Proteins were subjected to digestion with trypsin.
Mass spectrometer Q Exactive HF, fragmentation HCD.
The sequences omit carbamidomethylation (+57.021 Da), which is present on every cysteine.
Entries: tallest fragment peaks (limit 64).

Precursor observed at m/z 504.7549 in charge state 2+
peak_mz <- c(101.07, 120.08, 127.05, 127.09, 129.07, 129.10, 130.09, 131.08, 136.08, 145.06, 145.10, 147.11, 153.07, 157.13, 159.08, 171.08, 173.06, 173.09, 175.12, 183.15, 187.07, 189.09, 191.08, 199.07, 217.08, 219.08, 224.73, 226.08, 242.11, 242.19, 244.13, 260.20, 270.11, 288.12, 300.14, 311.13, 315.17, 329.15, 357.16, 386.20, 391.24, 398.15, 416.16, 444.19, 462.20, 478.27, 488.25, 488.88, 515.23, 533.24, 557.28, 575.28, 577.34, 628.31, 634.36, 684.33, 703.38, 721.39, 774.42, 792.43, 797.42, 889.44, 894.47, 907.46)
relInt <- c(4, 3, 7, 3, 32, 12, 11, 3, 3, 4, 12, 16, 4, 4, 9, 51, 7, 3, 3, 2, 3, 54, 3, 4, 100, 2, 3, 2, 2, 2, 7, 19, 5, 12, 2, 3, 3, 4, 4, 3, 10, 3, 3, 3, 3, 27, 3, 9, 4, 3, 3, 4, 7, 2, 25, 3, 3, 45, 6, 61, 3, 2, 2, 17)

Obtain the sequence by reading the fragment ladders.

Neutral mass 1007.495 Da (precursor m/z 504.7549, 2+).

From a start of water plus a proton (19.018), the y ions read from the C-terminal end:
y1 147.11: +128.09 = K
y2 260.20: +113.09 = L/I
y3 391.24: +131.04 = M
y4 478.27: +87.03 = S
y5 577.34: +99.07 = V
y6 634.36: +57.02 = G
y7 721.39: +87.03 = S
y8 792.43: +71.04 = A
y9 907.46: +115.03 = D
Delta mass, final y ion to intact peptide (MH+): 101.04 = T

b ladder (N-terminus first), start = proton (1.007):
b2 217.08: +216.07 = a gap that could be D + T, or E + S
b3 288.12: +71.04 = A

The match is the peptide TDASGVSMLK. Its calculated mass is 1007.496 Da. The steps do not tell L from I, so the letters chosen there are not shown by the ladders.

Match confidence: near certain, 99%
What each peak is: int SG-H2O (127.05), y1-H2O+ (129.10), y1-NH3+ (130.09), int AS-CO (131.08), int SG (145.06), y1+ (147.11), int AS (159.08), int DA (187.07), a2+ (189.09), int SM-CO (191.08), b2-H2O+ (199.07), b2+ (217.08), int SM (219.08), y2-H2O+ (242.19), int SGV (244.13), y2+ (260.20), b3-H2O+ (270.11), b3+ (288.12), int ASGV (315.17), y3+ (391.24), y4+ (478.27), y5+ (577.34), y6+ (634.36), y7-H2O+ (703.38), y7+ (721.39), y8-H2O+ (774.42), y8+ (792.43), y9-H2O+ (889.44), y9+ (907.46)